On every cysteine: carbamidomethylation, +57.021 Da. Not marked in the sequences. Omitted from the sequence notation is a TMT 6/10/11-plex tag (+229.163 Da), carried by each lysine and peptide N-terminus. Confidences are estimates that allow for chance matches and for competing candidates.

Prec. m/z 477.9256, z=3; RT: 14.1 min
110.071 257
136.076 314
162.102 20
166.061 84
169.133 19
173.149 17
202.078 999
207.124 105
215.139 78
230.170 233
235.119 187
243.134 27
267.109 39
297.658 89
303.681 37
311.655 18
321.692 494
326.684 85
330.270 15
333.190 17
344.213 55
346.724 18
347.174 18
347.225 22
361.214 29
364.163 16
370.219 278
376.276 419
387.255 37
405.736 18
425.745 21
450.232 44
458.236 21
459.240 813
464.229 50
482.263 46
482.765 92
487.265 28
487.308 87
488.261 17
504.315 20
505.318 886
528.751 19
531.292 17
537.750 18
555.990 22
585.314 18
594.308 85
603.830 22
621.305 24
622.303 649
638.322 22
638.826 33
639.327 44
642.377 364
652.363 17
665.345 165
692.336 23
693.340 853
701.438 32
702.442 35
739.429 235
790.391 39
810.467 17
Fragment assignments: 376.276 [y1]; 505.318 [y2]; 642.377 [y3]; 321.692 [y3(2+)]; 739.429 [y4]; 370.219 [y4(2+)]; 810.467 [y5]; 405.736 [y5(2+)]; 487.265 [y6(2+)]; 344.213 [b1]; 459.240 [b2]; 622.303 [b3]; 693.340 [b4]; 790.391 [b5]; 464.229 [b6(2+)]; 528.751 [b7(2+)]; 487.308 [y2-H2O]; 361.214 [y4-H2O(2+)]; 594.308 [a3]; 665.345 [a4]; 207.124 [int(PH-CO)]; 235.119 [int(PH)]; 267.109 [int(HE)]; 364.163 [int(PHE)]; 110.071 [immonium H]; 136.076 [immonium Y]; 230.170 [cleaved tag]
Candidates:
1. NDYAPHEK (confidence 0.99)
Modifications: only the fixed ones | Chemical formula: C58[13C]8H100N14[15N]2O19 | Precursor mass error: -0.7 ppm | Bonds covered: 7 of 7 | Neutral mass: 1430.755 Da | Order not fixed by the main ion series: none

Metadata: Source species: Chryseobacterium sp. P567. Recorded for this sample: strain: WX1; material: cells; time: 24 h; medium: doxycycline degradation medium. Digestion: trypsin. Acquisition: HCD on Orbitrap Exploris 480.